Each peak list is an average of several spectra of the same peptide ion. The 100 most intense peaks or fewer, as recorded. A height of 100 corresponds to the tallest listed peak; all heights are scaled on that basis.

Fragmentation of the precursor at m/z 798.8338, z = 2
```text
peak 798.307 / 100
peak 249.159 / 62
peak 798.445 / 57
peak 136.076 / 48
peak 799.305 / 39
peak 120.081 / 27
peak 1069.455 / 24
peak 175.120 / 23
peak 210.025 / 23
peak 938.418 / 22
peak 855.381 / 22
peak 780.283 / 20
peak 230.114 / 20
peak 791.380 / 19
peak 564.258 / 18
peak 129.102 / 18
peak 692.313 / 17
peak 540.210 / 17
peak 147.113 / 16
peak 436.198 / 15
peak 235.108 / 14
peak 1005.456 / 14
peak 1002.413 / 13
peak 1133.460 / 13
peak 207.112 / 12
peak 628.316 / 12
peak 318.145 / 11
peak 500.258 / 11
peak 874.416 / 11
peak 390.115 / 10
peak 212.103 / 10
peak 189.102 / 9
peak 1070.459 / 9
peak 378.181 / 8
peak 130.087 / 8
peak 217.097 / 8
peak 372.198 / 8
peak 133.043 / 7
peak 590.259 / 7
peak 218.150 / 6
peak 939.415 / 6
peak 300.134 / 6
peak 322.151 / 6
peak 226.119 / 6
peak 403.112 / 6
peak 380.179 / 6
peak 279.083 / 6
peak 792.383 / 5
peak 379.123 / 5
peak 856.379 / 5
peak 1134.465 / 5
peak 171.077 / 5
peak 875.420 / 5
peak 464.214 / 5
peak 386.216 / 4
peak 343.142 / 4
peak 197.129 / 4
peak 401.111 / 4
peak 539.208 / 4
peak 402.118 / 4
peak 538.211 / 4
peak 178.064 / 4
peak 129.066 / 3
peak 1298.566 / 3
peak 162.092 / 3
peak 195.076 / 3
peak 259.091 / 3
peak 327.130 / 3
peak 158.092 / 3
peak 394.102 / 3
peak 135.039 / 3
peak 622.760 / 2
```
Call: FSTQMM(+15.99)YQQNM(+15.99)R (95%)
Modified residues: oxidation on M6 and oxidation on M11 | Chemical formula: C65H101N19O22S3 | Calculated monoisotopic mass: 1595.6531 Da | Intensity explained: 41% | Bond coverage: 9 of 11 | Protein: Flagellar hook-associated protein 3 (flgL, P29744) | Order taken from the database: F1-S2, T3-Q4
Identified fragments: y1 = 175.120, y2 = 322.151, y3 = 436.198, y4 = 564.258, y5 = 692.313, y6 = 855.381, y7 = 1002.413, y8 = 1133.460, b2 = 235.108, b4 = 464.214, y1-NH3 = 158.092, y3-CH4SO = 372.198, y4-CH4SO = 500.258, y5-CH4SO = 628.316, y6-CH4SO = 791.380, y7-CH4SO = 938.418, y8-CH4SO = 1069.455, y10-CH4SO = 1298.566, b2-H2O = 217.097, b3-H2O = 318.145, a2 = 207.112, immonium F = 120.081, immonium Y = 136.076, y6-CH4SO 13C = 792.383, y6 13C = 856.379, y7-CH4SO 13C = 939.415, y8-CH4SO 13C = 1070.459, y8 13C = 1134.465

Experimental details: The biological material was derived from Escherichia coli. The data were collected using HCD fragmentation.